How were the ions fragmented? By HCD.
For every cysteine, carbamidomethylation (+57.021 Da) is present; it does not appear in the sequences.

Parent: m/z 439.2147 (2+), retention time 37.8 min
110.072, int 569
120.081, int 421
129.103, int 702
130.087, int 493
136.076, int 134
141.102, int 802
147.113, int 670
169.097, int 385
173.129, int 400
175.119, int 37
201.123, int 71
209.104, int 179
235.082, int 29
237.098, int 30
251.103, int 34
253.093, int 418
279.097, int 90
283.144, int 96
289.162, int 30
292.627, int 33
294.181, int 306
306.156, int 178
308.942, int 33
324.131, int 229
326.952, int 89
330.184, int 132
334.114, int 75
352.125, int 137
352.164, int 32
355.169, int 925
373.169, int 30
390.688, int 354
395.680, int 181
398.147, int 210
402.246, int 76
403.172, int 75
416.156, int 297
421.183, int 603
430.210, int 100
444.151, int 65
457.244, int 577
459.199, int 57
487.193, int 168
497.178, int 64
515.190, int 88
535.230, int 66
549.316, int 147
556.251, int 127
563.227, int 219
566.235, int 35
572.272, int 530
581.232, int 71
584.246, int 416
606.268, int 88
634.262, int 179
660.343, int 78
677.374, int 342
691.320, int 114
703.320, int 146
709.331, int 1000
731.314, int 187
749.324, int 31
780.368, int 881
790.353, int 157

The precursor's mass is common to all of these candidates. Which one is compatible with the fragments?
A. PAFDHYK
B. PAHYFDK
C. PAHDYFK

C, sequence PAHDYFK.

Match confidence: almost certain
Explained peaks: [(147.113, "y1"), (294.181, "y2"), (457.244, "y3"), (572.272, "y4"), (709.331, "y5"), (355.169, "y5++"), (780.368, "y6"), (390.688, "y6++"), (169.097, "b2"), (306.156, "b3"), (421.183, "b4"), (584.246, "b5"), (292.627, "b5++"), (731.314, "b6"), (129.103, "y1-H2O"), (130.087, "y1-NH3"), (691.320, "y5-H2O"), (403.172, "b4-H2O"), (566.235, "b5-H2O"), (141.102, "a2"), (556.251, "a5"), (703.320, "a6"), (430.210, "precursor-H2O++"), (209.104, "internal AH"), (251.103, "internal DY-CO"), (253.093, "internal HD"), (279.097, "internal DY"), (324.131, "internal AHD"), (416.156, "internal HDY"), (487.193, "internal AHDY"), (563.227, "internal HDYF"), (110.072, "imm. H"), (120.081, "imm. F"), (136.076, "imm. Y")]